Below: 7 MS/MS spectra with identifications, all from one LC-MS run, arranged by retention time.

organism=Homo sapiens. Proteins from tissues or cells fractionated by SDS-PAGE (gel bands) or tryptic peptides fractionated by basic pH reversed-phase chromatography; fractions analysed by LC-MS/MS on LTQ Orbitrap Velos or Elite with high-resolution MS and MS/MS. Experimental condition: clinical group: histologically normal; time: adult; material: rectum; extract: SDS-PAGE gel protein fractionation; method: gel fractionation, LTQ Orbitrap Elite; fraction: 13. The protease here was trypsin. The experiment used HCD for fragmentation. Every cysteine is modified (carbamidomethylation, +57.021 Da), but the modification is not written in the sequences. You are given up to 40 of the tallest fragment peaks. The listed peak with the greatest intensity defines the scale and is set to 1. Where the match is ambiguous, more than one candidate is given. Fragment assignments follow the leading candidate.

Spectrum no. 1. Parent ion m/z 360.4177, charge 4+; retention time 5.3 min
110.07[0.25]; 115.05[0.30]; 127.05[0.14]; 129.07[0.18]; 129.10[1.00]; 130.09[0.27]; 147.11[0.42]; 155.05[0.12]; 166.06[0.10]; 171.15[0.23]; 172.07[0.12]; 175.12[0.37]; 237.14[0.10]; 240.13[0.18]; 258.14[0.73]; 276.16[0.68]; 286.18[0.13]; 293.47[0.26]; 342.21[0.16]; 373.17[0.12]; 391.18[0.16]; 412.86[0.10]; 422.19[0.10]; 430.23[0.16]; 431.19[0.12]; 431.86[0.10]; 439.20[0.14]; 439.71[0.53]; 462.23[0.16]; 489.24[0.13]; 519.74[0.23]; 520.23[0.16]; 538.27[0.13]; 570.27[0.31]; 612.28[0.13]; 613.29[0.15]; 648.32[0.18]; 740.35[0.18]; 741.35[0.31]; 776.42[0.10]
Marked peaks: 147.11 = y1 +K, 276.16 = y2 +E, 391.18 = y3 +D, 520.23 = y4 +E, 648.32 = y5 +K, 776.42 = y6 +K, 462.23 = y7²⁺ +M[+15.9949], 519.74 = y8²⁺ +D, 570.27 = y9²⁺ +T, 129.07 = b2 +AG, 129.10 = y1-H2O, 130.09 = y1-NH3, 258.14 = y2-H2O, 373.17 = y3-H2O, 430.23 = y7-CH4SO²⁺, 538.27 = y9-CH4SO²⁺
Proposed peptide: AGGNTDM[+15.9949]KKEDEK
P(correct): 0.99
Modified residues: oxidation on M7
Protein: Leiomodin-1 (LMOD1, P29536)
Position in protein: 242-254
Taxon: Homo sapiens

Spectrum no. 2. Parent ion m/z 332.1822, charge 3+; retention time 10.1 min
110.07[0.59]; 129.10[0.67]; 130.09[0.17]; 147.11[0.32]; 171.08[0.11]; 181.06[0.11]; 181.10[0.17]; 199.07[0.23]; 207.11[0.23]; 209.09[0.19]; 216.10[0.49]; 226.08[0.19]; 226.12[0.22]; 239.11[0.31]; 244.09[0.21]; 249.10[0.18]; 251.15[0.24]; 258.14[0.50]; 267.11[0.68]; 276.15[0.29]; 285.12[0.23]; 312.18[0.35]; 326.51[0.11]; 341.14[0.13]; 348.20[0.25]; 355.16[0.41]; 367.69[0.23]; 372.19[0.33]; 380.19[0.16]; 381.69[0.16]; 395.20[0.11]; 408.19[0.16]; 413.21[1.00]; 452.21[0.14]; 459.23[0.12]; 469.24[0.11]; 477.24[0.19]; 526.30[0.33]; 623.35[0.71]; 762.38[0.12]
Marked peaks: 147.11 = y1 +K, 276.15 = y2 +E, 413.21 = y3 +H, 207.11 = y3²⁺, 526.30 = y4 +L, 623.35 = y5 +P, 312.18 = y5²⁺, 372.19 = b3 +KNE, 469.24 = b4 +P, 129.10 = y1-H2O, 130.09 = y1-NH3, 258.14 = y2-H2O, 395.20 = y3-H2O, 367.69 = y6-H2O²⁺, 226.12 = b2-NH3, 355.16 = b3-NH3, 452.21 = b4-NH3, 326.51 = p-NH3³⁺, 216.10 = int. NE-CO, 226.08 = int. NE-H2O, 239.11 = int. HE-CO, 244.09 = int. NE, 249.10 = int. HE-H2O, 251.15 = int. LH, 267.11 = int. HE, 341.14 = int. NEP, 348.20 = int. PLH, 380.19 = int. LHE, 477.24 = int. EPLH, 110.07 = imm. H
Proposed peptide: KNEPLHEK
P(correct): 0.99
Modified residues: none
Protein: Leiomodin-1 (LMOD1, P29536)
Position in protein: 273-280
Taxon: Homo sapiens

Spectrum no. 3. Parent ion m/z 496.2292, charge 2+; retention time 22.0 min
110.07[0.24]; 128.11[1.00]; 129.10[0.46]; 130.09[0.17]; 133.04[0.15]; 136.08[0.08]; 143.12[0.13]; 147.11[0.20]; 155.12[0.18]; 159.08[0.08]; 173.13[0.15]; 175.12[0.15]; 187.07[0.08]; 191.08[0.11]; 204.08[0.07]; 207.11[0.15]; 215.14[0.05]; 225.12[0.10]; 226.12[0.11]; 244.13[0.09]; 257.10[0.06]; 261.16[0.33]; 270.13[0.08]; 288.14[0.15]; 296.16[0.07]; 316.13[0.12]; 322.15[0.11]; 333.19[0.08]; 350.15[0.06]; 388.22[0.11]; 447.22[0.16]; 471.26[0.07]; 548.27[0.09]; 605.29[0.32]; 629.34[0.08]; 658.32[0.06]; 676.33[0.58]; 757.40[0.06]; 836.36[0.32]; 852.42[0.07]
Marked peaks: 147.11 = y1 +K, 261.16 = y2 +N, 447.22 = y4 +GE, 548.27 = y5 +T, 605.29 = y6 +G, 676.33 = y7 +A, 836.36 = y8 +C, 316.13 = b2 +[+42.0106]-LC, 129.10 = y1-H2O, 130.09 = y1-NH3, 244.13 = y2-NH3, 658.32 = y7-H2O, 128.11 = a1, 288.14 = a2, 159.08 = int. GT, 187.07 = int. GE, 133.04 = imm. C(cam)
Proposed peptide: [+42.0106]-LCAGTGENK
P(correct): 0.99
Modified residues: acetylation on the N-terminus
Protein: Lactotransferrin (LTF, P02788)
Position in protein: 191-199
Taxon: Homo sapiens

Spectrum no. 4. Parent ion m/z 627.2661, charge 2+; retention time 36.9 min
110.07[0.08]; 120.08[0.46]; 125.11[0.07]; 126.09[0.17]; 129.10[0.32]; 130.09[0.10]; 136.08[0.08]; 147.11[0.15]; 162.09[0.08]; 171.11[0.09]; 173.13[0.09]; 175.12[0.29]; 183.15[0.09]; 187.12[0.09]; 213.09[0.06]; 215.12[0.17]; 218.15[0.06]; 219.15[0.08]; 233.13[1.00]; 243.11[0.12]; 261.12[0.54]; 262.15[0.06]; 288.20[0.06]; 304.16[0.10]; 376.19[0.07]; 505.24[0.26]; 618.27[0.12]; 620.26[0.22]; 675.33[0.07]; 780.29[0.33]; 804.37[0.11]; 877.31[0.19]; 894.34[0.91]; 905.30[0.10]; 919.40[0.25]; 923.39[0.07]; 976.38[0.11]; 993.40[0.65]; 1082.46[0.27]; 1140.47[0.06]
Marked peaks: 175.12 = y1 +R, 262.15 = y2 +S, 376.19 = y3 +N, 505.24 = y4 +E, 620.26 = y5 +D, 780.29 = y6 +C, 894.34 = y7 +N, 993.40 = y8 +V, 1140.47 = y9 +F, 261.12 = b2 +[+42.0106]-AF, 877.31 = y7-NH3, 976.38 = y8-NH3, 243.11 = b2-H2O, 233.13 = a2, 120.08 = imm. F
Proposed peptide: [+42.0106]-AFVNCDENSR
P(correct): 0.99
Modified residues: acetylation on the N-terminus
Protein: Polymeric immunoglobulin receptor (PIGR, P01833)
Position in protein: 516-525
Taxon: Homo sapiens

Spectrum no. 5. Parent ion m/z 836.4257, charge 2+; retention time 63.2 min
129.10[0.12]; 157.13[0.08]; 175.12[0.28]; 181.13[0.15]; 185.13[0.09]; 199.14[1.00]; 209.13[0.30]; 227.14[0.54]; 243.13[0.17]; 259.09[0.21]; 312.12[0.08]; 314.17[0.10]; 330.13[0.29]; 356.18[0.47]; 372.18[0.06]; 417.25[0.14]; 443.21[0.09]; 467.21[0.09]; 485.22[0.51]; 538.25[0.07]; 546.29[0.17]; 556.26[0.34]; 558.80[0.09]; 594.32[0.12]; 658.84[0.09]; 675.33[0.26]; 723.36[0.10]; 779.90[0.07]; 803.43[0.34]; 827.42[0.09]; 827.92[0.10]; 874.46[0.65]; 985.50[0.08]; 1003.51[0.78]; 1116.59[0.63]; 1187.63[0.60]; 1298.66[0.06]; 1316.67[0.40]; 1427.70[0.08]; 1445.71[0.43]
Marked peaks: 175.12 = y1 +R, 417.25 = y3 +LE, 546.29 = y4 +E, 675.33 = y5 +E, 803.43 = y6 +K, 874.46 = y7 +A, 1003.51 = y8 +E, 1116.59 = y9 +L, 558.80 = y9²⁺, 1187.63 = y10 +A, 594.32 = y10²⁺, 1316.67 = y11 +E, 658.84 = y11²⁺, 1445.71 = y12 +E, 723.36 = y12²⁺, 779.90 = y13²⁺ +L, 227.14 = b2 +[+42.0106]-AL, 356.18 = b3 +E, 485.22 = b4 +E, 556.26 = b5 +A, 985.50 = y8-H2O, 1298.66 = y11-H2O, 1427.70 = y12-H2O, 209.13 = b2-H2O, 467.21 = b4-H2O, 538.25 = b5-H2O, 199.14 = a2, 827.42 = p-H2O²⁺, 157.13 = int. AL-CO, 185.13 = int. AL, 243.13 = int. LE, 259.09 = int. EE, 312.12 = int. EEA-H2O, 314.17 = int. EAL, 330.13 = int. EEA, 372.18 = int. LEE, 443.21 = int. LEEA, 827.92 = p-H2O²⁺ iso1
Proposed peptide: [+42.0106]-ALEEALEAKEELER
P(correct): 0.99
Modified residues: acetylation on the N-terminus
Protein: Myosin-11 (MYH11, P35749)
Position in protein: 1491-1504
Taxon: Homo sapiens

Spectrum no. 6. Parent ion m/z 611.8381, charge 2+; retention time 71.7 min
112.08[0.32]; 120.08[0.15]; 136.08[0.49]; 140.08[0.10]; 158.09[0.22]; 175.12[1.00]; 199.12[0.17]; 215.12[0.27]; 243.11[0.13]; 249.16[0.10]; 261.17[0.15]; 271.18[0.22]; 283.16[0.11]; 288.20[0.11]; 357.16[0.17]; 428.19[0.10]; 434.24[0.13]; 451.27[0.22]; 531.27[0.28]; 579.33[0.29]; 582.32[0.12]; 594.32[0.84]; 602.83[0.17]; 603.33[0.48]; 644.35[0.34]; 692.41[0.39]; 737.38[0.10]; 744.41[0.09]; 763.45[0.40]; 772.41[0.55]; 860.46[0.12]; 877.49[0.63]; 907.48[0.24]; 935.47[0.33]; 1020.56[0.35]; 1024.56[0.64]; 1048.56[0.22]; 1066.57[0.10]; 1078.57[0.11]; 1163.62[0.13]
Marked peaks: 175.12 = y1 +R, 288.20 = y2 +L, 451.27 = y3 +Y, 579.33 = y4 +Q, 692.41 = y5 +L, 763.45 = y6 +A, 877.49 = y7 +N, 1024.56 = y8 +F, 199.12 = b1 +[+42.0106]-R, 531.27 = b4 +FNA, 644.35 = b5 +L, 772.41 = b6 +Q, 935.47 = b7 +Y, 1048.56 = b8 +L, 158.09 = y1-NH3, 271.18 = y2-NH3, 434.24 = y3-NH3, 860.46 = y7-NH3, 744.41 = a6, 907.48 = a7, 1020.56 = a8, 602.83 = p-H2O²⁺, 603.33 = p-NH3²⁺, 120.08 = imm. F, 136.08 = imm. Y
Proposed peptide: [+42.0106]-RFNALQYLR
P(correct): 0.99
Modified residues: acetylation on the N-terminus
Protein: Lumican (LUM, P51884)
Position in protein: 227-235
Taxon: Homo sapiens

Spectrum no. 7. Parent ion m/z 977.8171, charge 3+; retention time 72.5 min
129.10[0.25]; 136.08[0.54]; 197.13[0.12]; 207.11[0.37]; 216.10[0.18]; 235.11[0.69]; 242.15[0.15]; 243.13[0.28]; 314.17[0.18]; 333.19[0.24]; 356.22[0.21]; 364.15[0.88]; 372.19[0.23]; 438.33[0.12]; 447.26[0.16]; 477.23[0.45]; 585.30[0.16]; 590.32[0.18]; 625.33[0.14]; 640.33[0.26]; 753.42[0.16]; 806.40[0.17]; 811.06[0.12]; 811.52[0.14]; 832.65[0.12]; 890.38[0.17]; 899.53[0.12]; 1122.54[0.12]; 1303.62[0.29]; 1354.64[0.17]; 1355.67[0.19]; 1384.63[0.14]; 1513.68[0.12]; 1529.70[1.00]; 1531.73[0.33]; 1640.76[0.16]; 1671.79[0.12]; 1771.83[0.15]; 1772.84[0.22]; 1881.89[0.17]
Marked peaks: 640.33 = y5, 753.42 = y6 +I, 1303.62 = y10, 1529.70 = y12 +PE, 1771.83 = y14 +NQ, 235.11 = b2 +YA, 364.15 = b3 +E, 477.23 = b4 +L, 590.32 = b5 +L, 129.10 = y1-H2O, 1122.54 = y9-H2O, 1640.76 = y13-NH3, 207.11 = a2, 216.10 = int. SQ, 243.13 = int. EL, 314.17 = int. AEL, 356.22 = int. ELL, 372.19 = int. VSQG, 136.08 = imm. Y, 1772.84 = y14 iso1
Proposed peptide: YAELLVSQGVVNQPEYEEEISKYDK isolated at M+1
P(correct): 0.90
Modified residues: none
Protein: 2-oxoglutarate dehydrogenase complex component E1 (OGDH, Q02218)
Position in protein: 540-564
Taxon: Homo sapiens